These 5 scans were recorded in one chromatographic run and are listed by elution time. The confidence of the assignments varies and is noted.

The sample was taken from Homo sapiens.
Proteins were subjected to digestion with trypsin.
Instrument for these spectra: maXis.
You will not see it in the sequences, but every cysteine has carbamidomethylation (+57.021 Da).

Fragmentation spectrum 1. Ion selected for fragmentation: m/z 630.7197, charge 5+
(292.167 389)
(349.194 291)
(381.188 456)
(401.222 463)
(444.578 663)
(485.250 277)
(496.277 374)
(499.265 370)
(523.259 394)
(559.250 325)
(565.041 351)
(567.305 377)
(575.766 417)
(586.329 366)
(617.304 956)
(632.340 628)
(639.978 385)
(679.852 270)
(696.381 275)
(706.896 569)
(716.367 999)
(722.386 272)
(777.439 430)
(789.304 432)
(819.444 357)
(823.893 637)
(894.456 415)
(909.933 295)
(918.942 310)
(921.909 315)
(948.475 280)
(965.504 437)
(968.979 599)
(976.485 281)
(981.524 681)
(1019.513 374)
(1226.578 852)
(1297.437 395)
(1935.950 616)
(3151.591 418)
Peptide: VSGHLHVGHTPVHFTDVDLHAYIVGNDGR 60%
Peak assignments: 617.30 y6, 1935.95 b18, 381.19 b4, 679.85 b13²⁺

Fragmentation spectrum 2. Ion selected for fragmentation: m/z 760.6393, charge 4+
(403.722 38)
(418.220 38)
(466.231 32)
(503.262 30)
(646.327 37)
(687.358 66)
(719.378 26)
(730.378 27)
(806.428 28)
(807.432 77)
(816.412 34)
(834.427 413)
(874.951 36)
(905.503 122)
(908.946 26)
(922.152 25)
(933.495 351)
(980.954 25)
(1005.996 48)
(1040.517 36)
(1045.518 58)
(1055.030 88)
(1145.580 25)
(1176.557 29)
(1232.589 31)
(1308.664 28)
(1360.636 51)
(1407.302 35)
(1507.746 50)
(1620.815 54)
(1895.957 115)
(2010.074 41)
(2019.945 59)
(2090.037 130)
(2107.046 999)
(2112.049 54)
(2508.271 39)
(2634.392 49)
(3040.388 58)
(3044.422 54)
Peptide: YVRPGGGFVPNFQLFEKGDVNGEKEQK 90%
Mods: none
Source protein: Glutathione peroxidase 3 (GPX3, P22352)
Taxon: Homo sapiens
Peak assignments: 2107.05 y18, 834.43 b8, 933.50 b9, 2090.04 y18-NH3, 905.50 a9, 1895.96 y16, 1055.03 b19²⁺, 687.36 b7, 1045.52 y18-NH3²⁺, 1620.82 y14, 1507.75 y13, 2508.27 b23, 646.33 b12²⁺, 874.95 y15²⁺, 816.41 b8-H2O, 503.26 int NFQL, 806.43 a8

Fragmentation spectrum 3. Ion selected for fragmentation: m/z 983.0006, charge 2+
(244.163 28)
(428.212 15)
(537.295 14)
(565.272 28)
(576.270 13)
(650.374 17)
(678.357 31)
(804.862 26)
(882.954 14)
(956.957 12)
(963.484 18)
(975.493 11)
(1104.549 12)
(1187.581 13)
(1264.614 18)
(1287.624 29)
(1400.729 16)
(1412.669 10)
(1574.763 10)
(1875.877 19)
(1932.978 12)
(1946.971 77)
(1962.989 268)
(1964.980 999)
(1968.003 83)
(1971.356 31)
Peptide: VQEAHLTEDQIFYFPK 90%
Mods: none
Source protein: Complement component C8 gamma chain (C8G, P07360)
Taxon: Homo sapiens
Peak assignments: 1964.98 prec, 678.36 b6, 1287.62 y10, 565.27 b5, 244.16 y2, 1264.61 b11, 428.21 b4, 576.27 b10²⁺

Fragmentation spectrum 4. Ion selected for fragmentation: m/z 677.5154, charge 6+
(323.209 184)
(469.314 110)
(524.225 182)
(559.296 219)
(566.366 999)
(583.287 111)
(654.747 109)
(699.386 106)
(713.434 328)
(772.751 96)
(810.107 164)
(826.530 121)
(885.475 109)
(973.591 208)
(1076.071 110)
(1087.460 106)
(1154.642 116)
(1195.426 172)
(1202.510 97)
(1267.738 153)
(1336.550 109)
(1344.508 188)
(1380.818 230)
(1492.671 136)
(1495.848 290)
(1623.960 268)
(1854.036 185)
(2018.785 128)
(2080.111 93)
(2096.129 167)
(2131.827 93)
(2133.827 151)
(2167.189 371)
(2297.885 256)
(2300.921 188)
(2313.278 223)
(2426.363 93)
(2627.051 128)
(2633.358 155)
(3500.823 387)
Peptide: AIMKDPDDHTVCHLLFANQTEKDILLRPELEELR 90%
Mods: only the fixed ones
Source protein: NADH-cytochrome b5 reductase 3 (CYB5R3, P00387)
Taxon: Homo sapiens
Peak assignments: 2167.19 y18, 1495.85 y12, 1623.96 y13, 1380.82 y11, 559.30 b5, 1854.04 y15, 2096.13 y17, 1267.74 y10, 1154.64 y9, 885.48 y7, 699.39 y17³⁺

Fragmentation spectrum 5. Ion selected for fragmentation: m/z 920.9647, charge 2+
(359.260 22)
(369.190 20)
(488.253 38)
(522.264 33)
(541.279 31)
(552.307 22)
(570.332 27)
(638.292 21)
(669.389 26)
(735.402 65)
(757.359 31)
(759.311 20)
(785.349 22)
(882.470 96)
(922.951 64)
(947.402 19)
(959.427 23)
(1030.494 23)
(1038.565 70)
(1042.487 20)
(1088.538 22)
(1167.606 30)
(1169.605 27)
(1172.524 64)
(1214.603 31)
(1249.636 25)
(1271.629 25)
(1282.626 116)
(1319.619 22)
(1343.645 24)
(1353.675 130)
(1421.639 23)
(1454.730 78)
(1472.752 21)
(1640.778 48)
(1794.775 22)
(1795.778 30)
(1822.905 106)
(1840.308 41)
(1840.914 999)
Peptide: LSWTADEGVFDNFVLK 90%
Mods: none
Source protein: Tenascin (TNC, P24821)
Taxon: Homo sapiens
Peak assignments: 1840.91 prec, 1353.68 y12, 1282.63 y11, 882.47 y7, 1454.73 y13, 1038.57 y9, 735.40 y6, 1640.78 y14, 488.25 b4, 541.28 b5-H2O, 1167.61 y10, 359.26 y3, 785.35 b7-H2O, 369.19 b3-H2O